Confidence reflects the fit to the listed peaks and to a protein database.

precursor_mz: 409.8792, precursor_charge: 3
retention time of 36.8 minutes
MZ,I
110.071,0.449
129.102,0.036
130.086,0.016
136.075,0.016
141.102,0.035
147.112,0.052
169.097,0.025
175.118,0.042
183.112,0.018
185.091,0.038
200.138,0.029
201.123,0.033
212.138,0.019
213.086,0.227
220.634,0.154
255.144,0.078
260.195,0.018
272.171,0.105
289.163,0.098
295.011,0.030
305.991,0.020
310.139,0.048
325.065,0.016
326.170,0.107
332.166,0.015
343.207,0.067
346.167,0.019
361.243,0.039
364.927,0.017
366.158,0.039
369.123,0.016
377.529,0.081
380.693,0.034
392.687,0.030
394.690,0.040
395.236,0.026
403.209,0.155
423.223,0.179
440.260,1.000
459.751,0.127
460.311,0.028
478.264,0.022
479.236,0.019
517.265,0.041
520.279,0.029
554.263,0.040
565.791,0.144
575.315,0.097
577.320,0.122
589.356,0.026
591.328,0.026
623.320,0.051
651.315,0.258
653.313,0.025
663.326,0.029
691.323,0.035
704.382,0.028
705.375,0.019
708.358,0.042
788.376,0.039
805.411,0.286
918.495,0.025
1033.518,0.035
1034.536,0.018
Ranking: {"PPDLPMHPAPR": "99%"}
Modified residues: none
Theoretical neutral mass: 1226.6230 Da
Mass error: -5.9 ppm
Explained intensity: 84%
Bond coverage: 10 of 10
Observed mass: 1226.616 Da
Order taken from the database: none
Peak assignments: 440.260 = y4, 110.071 = immonium H, 805.411 = y7, 651.315 = b6, 213.086 = int. PD, 423.223 = b4, 403.209 = y7++, 220.634 = y4++, 565.791 = y10++, 459.751 = y8++, 577.320 = y5, 326.170 = int. PDL, 272.171 = y2, 289.163 = y5++, 377.529 = y10+++, 255.144 = y2-NH3, 343.207 = y3, 623.320 = a6, 310.139 = b3, 708.358 = y6, 175.118 = y1, 517.265 = y9++, 554.263 = int. PDLPM, 394.690 = b7++, 788.376 = b7, 366.158 = int. PMH, 185.091 = int. PD-CO, 1033.518 = y9, 141.102 = int. PA-CO, 691.323 = int. PDLPMH, 520.279 = b5, 169.097 = int. PA, 918.495 = y8, 346.167 = y6-NH3++

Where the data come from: The sample material stems from Homo sapiens. Fragmented by HCD.